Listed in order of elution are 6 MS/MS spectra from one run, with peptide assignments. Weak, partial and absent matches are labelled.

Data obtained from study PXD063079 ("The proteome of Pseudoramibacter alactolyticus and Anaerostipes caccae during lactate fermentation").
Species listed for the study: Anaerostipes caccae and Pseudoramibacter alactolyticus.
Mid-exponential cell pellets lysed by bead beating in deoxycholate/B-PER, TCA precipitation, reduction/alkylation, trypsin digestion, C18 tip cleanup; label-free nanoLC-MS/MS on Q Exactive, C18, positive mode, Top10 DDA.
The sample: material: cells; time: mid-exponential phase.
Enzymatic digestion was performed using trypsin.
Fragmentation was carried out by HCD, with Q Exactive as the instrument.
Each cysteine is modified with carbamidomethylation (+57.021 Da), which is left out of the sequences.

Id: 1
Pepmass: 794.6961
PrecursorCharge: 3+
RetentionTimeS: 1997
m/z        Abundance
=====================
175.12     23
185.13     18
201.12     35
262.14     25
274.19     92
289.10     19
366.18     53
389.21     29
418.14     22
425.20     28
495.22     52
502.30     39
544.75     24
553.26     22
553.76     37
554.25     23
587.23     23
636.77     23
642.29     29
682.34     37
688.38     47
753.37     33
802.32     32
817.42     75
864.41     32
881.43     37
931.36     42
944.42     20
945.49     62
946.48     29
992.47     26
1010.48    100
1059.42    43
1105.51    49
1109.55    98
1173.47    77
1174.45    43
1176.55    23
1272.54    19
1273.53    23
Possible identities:
#1 DIHEFCEQNVVEQAKEYDK selected as M+1, 0.99
Fragment annotation:
1010.48 → y8
1109.55 → y9
1173.47 → b9
366.18 → b3
495.22 → b4
1059.42 → b8
931.36 → b7
881.43 → y7
682.34 → y5
201.12 → a2
753.37 → y6
864.41 → y7-NH3
802.32 → b6
642.29 → b5
425.20 → y3
992.47 → y8-H2O
262.14 → y2
1273.53 → b10 isotope
636.77 → b10 2+
587.23 → b9 2+
554.25 → y4
418.14 → internal CEQ
1272.54 → b10

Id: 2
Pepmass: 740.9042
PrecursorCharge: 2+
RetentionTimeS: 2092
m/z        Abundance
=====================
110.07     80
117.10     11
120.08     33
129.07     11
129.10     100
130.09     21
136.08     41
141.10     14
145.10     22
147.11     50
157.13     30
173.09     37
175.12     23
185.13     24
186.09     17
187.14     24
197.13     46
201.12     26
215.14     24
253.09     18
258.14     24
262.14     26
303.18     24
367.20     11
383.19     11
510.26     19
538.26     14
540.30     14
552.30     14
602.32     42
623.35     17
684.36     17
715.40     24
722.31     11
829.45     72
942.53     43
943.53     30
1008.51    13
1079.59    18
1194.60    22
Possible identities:
#1 TALDHLNLGLEAGR selected as M+1, 0.99
Fragment annotation:
110.07 → immonium H
829.45 → y8
942.53 → y9
602.32 → y6
173.09 → b2
303.18 → y3
715.40 → y7
175.12 → y1
145.10 → a2
1194.60 → y11
510.26 → a5
1079.59 → y10
538.26 → b5
540.30 → y10 2+
383.19 → b7 2+

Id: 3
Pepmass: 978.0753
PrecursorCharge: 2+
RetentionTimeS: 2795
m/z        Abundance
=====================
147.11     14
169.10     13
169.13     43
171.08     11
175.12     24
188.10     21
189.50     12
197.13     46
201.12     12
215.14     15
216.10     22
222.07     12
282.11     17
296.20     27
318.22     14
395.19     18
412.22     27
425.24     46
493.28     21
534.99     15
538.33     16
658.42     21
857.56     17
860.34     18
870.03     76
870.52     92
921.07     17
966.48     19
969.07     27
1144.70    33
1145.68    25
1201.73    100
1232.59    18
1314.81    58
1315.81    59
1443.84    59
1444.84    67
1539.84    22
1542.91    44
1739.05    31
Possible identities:
#1 NTPVVELGSTVIKEAIKR selected as M+1, 0.90
Fragment annotation:
1201.73 → y11
870.03 → y16 2+
1444.84 → y13 isotope
1315.81 → y12 isotope
1443.84 → y13
1314.81 → y12
197.13 → internal PV
425.24 → internal PVVE
1542.91 → y14
169.13 → internal PV-CO
1144.70 → y10
1739.05 → y16
969.07 → parent-NH3 2+
412.22 → b4
296.20 → internal PVV
175.12 → y1
216.10 → b2
188.10 → a2
493.28 → b5-H2O
395.19 → b4-NH3
857.56 → y7
538.33 → internal PVVEL
201.12 → internal TV

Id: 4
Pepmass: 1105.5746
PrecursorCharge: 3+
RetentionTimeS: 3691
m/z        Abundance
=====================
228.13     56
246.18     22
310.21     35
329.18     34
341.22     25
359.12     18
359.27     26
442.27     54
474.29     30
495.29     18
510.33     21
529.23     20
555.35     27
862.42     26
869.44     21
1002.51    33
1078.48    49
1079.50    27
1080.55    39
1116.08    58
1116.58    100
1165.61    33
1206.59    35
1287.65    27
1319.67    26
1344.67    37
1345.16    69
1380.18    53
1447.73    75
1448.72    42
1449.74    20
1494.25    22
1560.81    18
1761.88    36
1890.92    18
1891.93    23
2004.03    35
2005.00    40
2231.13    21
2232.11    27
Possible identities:
#1 LTLNLADDQVAGVLESNIGALKSEGSEDDIVK selected as M+1, 0.98
Fragment annotation:
1116.58 → y22 2+ isotope
1447.73 → y14
1116.08 → y22 2+
228.13 → internal LN
442.27 → b4
1380.18 → y27 2+
1078.48 → y10
1080.55 → y21 2+
1344.67 → y26 2+
1761.88 → y17
1206.59 → y11
2004.03 → y19
310.21 → b3-H2O
329.18 → internal TLN
1165.61 → y23 2+
1002.51 → y19 2+
474.29 → y4
555.35 → b5
1319.67 → y12
359.27 → y3
862.42 → y8
341.22 → internal LNL
1891.93 → y18 isotope
246.18 → y2
2231.13 → y22
1560.81 → y15
359.12 → internal DDQ
1890.92 → y18

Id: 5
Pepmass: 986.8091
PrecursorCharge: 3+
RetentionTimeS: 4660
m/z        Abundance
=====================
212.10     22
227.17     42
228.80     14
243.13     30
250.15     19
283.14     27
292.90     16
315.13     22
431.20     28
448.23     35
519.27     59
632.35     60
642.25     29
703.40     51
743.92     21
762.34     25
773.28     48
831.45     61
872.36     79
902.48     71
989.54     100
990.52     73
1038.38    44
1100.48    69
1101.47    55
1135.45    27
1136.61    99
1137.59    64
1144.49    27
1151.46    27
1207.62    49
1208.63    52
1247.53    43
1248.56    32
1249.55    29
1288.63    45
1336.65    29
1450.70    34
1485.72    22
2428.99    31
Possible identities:
#1 VGGPADFLVRPETIEQ(deam)FIDVMCFCR selected as M+1, 0.40
#2 VGGPADFLVRPETIEQFIDVMCFCR selected as M+2, 0.20
Deamidation and a 13C precursor both add about 1 Da.
Fragment annotation (top candidate):
872.36 → y6
1100.48 → y8
773.28 → y5
1247.53 → y9
642.25 → y4

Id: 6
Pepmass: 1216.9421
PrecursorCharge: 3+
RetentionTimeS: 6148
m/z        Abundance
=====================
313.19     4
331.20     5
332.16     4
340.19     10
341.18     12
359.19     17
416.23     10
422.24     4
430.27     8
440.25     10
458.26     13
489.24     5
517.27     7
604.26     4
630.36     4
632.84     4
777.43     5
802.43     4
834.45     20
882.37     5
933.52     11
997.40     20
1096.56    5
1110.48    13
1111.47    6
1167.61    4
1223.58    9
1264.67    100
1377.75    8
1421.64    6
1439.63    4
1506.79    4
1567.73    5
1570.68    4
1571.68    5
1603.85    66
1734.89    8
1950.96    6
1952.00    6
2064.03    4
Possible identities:
#1 GSTIVPLYDDM(ox)FDILSEMPELPAYVGFITGPSR selected as M+2, 0.75
#2 GSTIVP(ox)LYDDMFDILSEMPELPAYVGFITGPSR selected as M+2, 0.10
#3 GSTIVPLYDDMFDILSEM(ox)PELPAYVGFITGPSR selected as M+2, 0.05
The fragments leave the site open.
Fragment annotation (top candidate):
1264.67 → y12
1603.85 → y15
834.45 → y8
359.19 → b4
458.26 → b5
341.18 → b4-H2O
933.52 → y9
440.25 → b5-H2O
340.19 → internal PEL
416.23 → y4
1377.75 → y13
1734.89 → y16
430.27 → a5
517.27 → y5
1950.96 → y18
489.24 → internal PLYD
1096.56 → y10
777.43 → y7
331.20 → a4
604.26 → internal PLYDD
1506.79 → y14
1167.61 → y11
332.16 → internal PAY
632.84 → y12 2+
2064.03 → y19
630.36 → y6
802.43 → y15 2+